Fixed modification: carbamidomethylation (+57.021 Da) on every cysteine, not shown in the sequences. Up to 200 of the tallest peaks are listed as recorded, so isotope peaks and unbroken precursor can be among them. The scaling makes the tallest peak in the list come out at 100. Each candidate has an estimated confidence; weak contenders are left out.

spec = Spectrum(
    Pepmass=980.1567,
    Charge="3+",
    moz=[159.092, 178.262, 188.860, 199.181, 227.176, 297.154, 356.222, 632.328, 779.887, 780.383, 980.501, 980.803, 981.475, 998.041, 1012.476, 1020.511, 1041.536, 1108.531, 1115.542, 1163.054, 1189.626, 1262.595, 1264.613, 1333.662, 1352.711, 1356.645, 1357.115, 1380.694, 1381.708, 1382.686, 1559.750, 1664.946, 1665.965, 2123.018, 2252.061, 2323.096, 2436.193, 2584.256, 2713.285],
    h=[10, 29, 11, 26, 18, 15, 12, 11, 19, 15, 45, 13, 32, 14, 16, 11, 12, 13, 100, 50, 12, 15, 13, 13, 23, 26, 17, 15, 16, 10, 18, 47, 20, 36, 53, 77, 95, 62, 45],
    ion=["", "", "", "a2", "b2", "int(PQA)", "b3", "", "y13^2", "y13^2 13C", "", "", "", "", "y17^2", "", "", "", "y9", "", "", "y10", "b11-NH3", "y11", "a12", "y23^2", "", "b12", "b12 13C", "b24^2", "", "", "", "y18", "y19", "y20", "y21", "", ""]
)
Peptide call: ILEFLAEVNETVPQAFPTHYEEALR plus a sodium ion in place of a proton (+21.982 Da), site not determined, 90%
Protein's organism: Mus musculus
Precursor neutral mass: 2937.448 Da

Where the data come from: The material is from Mus musculus. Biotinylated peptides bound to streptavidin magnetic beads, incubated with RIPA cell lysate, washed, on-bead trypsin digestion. Sample conditions: strain: EGFP-SSC cell line; material: spermatogonial stem cell lysate; treatment: H3K9me2 peptide bait; time: 48 h differentiation co-culture; extract: biotin-streptavidin peptide pull-down, on-bead digest. Proteolysis was carried out with trypsin. The peptides were measured on Orbitrap Fusion Lumos. Processing: isotope clusters collapsed and converted to charge 1; other peaks left as measured.